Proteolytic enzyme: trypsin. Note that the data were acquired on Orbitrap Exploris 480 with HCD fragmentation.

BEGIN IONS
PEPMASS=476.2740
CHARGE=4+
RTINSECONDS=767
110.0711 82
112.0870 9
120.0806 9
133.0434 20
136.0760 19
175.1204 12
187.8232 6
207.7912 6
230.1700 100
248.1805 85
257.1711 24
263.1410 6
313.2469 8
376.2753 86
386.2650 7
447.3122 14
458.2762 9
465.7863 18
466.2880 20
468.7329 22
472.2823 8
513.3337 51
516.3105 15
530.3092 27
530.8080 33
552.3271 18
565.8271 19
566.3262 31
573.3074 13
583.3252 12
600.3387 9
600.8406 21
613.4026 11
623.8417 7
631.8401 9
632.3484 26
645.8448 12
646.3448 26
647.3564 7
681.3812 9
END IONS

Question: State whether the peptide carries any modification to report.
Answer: Yes, it carries a TMT 6/10/11-plex tag on the N-terminus, succinylation on K1, a TMT 6/10/11-plex tag on K3, carbamidomethylation on C6 and a TMT 6/10/11-plex tag on K9.

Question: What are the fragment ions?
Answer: {"y1": 376.28, "y2": 513.33, "y2^2": 257.17, "b1": 458.28, "b2": 573.31, "b3^2": 465.79, "b4^2": 530.31, "b5^2": 565.83, "b6^2": 645.84, "H immonium": 110.07, "C(cam) immonium": 133.04, "cleaved tag": 230.17, "b3^2 isotope": 466.29, "b4^2 isotope": 530.81}

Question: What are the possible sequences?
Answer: [+229.1629]-K[+100.0160]DK[+229.1629]EAC[+57.0215]VHK[+229.1629]
Probability correct: 90%

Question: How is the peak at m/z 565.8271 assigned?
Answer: The ion b5^2 accounts for m/z 565.8271: the first 5 residues (KDKEA), charge 2+.